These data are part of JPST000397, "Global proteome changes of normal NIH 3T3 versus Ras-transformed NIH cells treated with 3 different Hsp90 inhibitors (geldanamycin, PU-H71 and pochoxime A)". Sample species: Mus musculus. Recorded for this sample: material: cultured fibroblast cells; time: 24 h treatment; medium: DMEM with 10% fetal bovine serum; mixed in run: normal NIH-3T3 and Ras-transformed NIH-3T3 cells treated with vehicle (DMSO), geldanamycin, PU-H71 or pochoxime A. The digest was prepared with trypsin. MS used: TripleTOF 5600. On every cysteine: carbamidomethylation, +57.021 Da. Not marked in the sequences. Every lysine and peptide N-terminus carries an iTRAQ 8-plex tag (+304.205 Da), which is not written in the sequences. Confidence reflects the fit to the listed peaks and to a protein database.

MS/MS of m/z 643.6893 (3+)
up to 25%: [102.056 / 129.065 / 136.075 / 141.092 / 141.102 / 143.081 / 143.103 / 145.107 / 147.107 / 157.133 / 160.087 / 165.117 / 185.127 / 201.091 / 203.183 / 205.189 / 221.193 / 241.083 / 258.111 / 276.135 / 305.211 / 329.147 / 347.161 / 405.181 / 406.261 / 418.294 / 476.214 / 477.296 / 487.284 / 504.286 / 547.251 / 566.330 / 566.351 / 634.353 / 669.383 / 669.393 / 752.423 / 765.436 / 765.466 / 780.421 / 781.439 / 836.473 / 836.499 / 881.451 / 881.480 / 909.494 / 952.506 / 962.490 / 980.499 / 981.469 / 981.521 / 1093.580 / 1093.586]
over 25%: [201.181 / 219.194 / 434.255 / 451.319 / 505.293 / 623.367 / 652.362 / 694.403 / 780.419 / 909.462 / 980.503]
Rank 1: EAFQEALAAAGDK, probability 0.99
Modified residues: only the fixed ones | Formula: C71[13C]14H137N21[15N]2O27 | Calculated mass: 1928.0465 Da | Explained intensity: 66% | Backbone bonds with an ion: 12 of 12 | Taxon: Mus musculus
Annotated peaks: 102.056 imm E, 129.065 internal AG, 143.081 internal AA, 157.133 internal AL-CO, 185.127 internal AL, 276.135 internal FQ, 305.211 whole tag, 329.147 internal QEA, 406.261 a1, 434.255 b1, 451.319 y1, 476.214 internal AFQE, 477.296 a2, 487.284 b2-H2O, 505.293 b2, 566.351 y2, 623.367 y3, 634.353 b3-H2O, 652.362 b3, 694.403 y4, 752.423 a4, 765.436 y5, 780.419 b4, 836.473 y6, 909.462 b5, 952.506 a6, 962.490 b6-H2O, 980.499 b6, 1093.586 b7